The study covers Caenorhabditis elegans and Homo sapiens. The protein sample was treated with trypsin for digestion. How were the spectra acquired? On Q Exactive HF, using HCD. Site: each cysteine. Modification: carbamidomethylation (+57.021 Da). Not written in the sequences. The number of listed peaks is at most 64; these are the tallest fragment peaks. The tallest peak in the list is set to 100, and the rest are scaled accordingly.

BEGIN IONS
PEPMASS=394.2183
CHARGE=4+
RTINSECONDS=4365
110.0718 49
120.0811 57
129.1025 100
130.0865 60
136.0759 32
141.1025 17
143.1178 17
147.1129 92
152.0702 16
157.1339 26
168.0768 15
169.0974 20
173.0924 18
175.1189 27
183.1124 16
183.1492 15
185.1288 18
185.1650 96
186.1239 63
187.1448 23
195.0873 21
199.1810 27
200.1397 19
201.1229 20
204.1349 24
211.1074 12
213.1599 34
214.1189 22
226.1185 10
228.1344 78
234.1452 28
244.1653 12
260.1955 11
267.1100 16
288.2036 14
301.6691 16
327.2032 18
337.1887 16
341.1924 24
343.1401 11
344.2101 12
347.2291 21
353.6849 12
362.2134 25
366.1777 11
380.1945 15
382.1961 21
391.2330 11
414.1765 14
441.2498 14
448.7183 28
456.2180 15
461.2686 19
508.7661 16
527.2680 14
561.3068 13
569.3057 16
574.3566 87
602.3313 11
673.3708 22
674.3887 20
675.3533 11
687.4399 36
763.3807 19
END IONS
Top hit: INVNVGTIGHIDHGK
Reliability: 99%
Modified residues: none | Molecular formula: C68H112N22O21 | Share of listed intensity explained: 39% | Bonds covered: 10 of 14 | Protein match: protein-synthesizing GTPase (tufm-2, G5EDF5) | Residues: 44-58 | Taxon: Caenorhabditis elegans | Precursor neutral mass: 1572.844 Da | Stretches of unproven order: I1-N2, V5-I8
Peak identities:
- immonium H, 110.0718
- y1-H2O, 129.1025
- y1-NH3, 130.0865
- y1, 147.1129
- y2-H2O, 186.1239
- a2, 200.1397
- y2, 204.1349
- b2-NH3, 211.1074
- b2, 228.1344
- b3, 327.2032
- y3, 341.1924
- y6²⁺, 353.6849
- internal-HID, 366.1777
- y7²⁺, 382.1961
- b4, 441.2498
- y4, 456.2180
- y10-H2O²⁺, 508.7661
- y5, 569.3057
- y7, 763.3807